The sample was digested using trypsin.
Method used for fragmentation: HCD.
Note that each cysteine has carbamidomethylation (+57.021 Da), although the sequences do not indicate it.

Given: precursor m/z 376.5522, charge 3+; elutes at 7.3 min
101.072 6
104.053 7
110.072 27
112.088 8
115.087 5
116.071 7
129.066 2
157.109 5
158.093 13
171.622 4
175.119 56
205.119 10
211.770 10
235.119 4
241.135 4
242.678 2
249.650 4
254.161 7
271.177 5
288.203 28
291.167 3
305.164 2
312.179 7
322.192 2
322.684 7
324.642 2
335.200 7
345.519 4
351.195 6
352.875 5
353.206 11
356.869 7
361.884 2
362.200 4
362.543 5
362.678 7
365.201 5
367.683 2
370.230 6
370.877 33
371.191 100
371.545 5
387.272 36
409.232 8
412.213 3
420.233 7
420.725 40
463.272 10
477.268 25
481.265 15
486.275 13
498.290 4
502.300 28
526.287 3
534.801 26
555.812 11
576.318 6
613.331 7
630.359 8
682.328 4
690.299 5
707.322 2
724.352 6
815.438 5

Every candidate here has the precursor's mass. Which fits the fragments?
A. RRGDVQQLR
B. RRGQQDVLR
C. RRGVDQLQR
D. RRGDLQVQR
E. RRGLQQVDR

(B)

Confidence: 99%
Ions assigned: 371.191 b6++ | 175.119 y1 | 420.725 b7++ | 387.272 y3 | 370.877 precursor-NH3+++ | 502.300 y4 | 288.203 y2 | 477.268 b8++ | 481.265 b4-NH3 | 486.275 y8++ | 158.093 y1-NH3 | 353.206 b3-NH3 | 112.088 immonium R-NH3 | 630.359 y5 | 613.331 y5-NH3 | 362.678 b6-NH3++ | 370.230 b3 | 724.352 b6-NH3 | 101.072 immonium Q | 271.177 y2-NH3 | 157.109 b2++ | 815.438 y7 | 498.290 b4 | 241.135 b4-NH3++ | 249.650 b4++ | 412.213 b7-NH3++ | 305.164 b5-NH3++